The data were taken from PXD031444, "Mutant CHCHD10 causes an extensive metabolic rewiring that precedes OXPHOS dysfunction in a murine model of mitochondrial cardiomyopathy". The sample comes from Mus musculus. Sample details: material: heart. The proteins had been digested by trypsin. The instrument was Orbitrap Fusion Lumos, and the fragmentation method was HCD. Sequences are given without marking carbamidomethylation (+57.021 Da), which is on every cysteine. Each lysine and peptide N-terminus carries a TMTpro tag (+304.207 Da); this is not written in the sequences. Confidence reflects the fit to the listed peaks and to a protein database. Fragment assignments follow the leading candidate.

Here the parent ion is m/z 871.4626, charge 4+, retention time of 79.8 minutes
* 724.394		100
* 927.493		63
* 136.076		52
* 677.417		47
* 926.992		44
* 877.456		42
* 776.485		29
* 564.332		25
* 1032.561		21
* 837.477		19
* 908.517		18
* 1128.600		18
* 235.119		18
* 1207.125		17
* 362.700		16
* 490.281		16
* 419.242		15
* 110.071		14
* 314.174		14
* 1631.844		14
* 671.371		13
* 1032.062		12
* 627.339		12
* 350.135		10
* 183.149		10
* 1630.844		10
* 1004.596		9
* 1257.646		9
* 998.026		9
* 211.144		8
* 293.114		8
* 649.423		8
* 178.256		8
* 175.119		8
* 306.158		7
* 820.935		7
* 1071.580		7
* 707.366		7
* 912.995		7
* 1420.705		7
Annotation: y1 +R 175.119 | y2 +M 306.158 | y3 +I 419.242 | y4 +A 490.281 | y5 +H 627.339 | y5(2+) 314.174 | y6 +P 724.394 | y6(2+) 362.700 | y7 +L 837.477 | y8 +A 908.517 | y9 +Y 1071.580 | y10 +G 1128.600 | y11 +E 1257.646 | y12 +Y 1420.705 | y14 +PI 1630.844 | b3 +TTG 564.332 | b4 +I 677.417 | b5 +V 776.485 | b7 +LD 1004.596 | b15(2+) 877.456 | b16(2+) +V 926.992 | b18(2+) +PI 1032.062 | y6-17 707.366 | a4 649.423 | int. PI-28 183.149 | int. PI 211.144 | int. PH 235.119 | int. YE 293.114 | int. YEG 350.135 | immonium H 110.071 | immonium Y 136.076 | b16(2+) iso1 927.493 | b18(2+) iso1 1032.561 | y14 iso1 1631.844
Possible identities: {"TTGIVLDSGD(-h2o)GVTHNVPIYEGYALPHAIMR": 0.35, "TTGIVLDSGDGVT(-h2o)HNVPIYEGYALPHAIMR": 0.30, "TTGIVLDS(-h2o)GDGVTHNVPIYEGYALPHAIMR": 0.15, "something unlisted": 0.20}
Measured neutral mass: 3481.821 Da